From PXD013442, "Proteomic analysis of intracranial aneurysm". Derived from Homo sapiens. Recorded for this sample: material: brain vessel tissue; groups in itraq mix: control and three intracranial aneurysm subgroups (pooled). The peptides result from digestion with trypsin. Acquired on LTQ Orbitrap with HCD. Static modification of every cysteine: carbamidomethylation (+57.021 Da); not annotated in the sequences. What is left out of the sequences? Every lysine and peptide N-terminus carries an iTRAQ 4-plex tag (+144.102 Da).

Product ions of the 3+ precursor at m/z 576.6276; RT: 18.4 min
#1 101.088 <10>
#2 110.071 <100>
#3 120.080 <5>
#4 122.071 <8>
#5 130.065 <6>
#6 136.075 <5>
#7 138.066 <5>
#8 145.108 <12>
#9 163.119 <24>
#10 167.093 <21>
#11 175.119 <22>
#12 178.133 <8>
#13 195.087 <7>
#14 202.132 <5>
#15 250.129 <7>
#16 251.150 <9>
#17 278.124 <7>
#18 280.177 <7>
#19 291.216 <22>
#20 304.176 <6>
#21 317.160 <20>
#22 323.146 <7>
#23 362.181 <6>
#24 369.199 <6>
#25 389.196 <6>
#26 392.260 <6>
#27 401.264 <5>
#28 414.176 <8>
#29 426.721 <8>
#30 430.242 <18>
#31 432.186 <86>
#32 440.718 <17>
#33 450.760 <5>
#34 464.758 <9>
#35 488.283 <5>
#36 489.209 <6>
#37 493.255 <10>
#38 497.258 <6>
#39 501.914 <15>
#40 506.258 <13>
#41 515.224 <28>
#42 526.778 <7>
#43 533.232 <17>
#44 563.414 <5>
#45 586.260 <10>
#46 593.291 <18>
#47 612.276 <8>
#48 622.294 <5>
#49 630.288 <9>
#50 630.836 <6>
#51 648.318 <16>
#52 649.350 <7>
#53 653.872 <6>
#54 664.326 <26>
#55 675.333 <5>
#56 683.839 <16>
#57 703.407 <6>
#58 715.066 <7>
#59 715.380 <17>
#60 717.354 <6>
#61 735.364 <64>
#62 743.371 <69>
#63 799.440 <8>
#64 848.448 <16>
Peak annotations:
110.071  imm H
145.108  whole tag
167.093  int. HG-CO
175.119  y1
195.087  int. HG
202.132  b1
251.150  int. LH
317.160  b2
369.199  y3
414.176  b3-H2O
432.186  b3
440.718  b7^2+
493.255  y9^2+
497.258  b8^2+
506.258  y4
515.224  b4-H2O
533.232  b4
593.291  y5
612.276  b5-H2O
630.288  b5
664.326  y6
717.354  y7-H2O
735.364  y7
743.371  b6
848.448  y8
Putative IDs:
1. GDDTPLHLAASHGHR: confident
Modifications: only the fixed ones | Chemical formula: C70[13C]3H114N25[15N]O23 | Theoretical neutral mass: 1726.8621 Da | Error: -0.7 ppm | Matched intensity: 64% | Bonds covered: 13 of 14 | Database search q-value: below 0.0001 | Organism: Homo sapiens | Measured neutral mass: 1726.861 Da